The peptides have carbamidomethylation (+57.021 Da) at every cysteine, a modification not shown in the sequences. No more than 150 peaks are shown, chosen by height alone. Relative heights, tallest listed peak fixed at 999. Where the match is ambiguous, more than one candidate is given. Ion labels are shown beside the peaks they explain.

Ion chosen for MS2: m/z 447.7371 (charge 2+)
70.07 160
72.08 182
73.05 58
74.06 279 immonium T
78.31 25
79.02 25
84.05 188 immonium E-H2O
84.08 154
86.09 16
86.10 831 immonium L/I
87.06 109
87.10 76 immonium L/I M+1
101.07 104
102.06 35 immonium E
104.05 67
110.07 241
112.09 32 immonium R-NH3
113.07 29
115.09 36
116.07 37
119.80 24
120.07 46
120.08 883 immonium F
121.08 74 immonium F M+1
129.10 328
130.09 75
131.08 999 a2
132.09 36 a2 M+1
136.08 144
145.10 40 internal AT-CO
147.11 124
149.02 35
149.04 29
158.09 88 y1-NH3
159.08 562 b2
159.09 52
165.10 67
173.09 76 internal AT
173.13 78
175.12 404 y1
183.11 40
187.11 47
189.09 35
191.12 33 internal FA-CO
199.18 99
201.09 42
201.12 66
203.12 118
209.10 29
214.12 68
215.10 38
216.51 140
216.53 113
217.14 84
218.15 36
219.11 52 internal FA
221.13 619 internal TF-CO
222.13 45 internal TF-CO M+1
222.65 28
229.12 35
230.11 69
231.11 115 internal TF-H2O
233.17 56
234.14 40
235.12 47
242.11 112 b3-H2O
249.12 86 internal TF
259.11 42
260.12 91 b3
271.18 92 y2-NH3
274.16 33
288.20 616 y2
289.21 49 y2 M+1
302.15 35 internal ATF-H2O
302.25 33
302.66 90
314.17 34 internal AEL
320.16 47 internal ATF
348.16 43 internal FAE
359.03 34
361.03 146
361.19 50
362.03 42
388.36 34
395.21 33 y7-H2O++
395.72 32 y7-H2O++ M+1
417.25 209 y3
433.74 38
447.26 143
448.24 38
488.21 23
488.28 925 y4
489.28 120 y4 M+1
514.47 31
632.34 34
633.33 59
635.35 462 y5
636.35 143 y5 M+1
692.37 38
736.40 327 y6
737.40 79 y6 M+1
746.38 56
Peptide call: SATFAELR (secure)
Share of listed intensity explained: 67% | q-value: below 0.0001 | Source protein: Tubulin--tyrosine ligase-like protein 9 (EmuJ_001013400, A0A068YGG9) | Position in protein: 556-563 | Order not shown by the fragments: S1-A2

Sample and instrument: Derived from Echinococcus multilocularis. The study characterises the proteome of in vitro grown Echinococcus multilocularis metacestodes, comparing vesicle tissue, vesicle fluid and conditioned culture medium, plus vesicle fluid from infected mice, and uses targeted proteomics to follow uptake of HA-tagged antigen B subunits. Sample conditions: material: metacestode vesicle tissue; method: nanoLC C18, Q Exactive, data-dependent label-free. The proteins were cleaved with trypsin. The spectra were recorded with HCD fragmentation.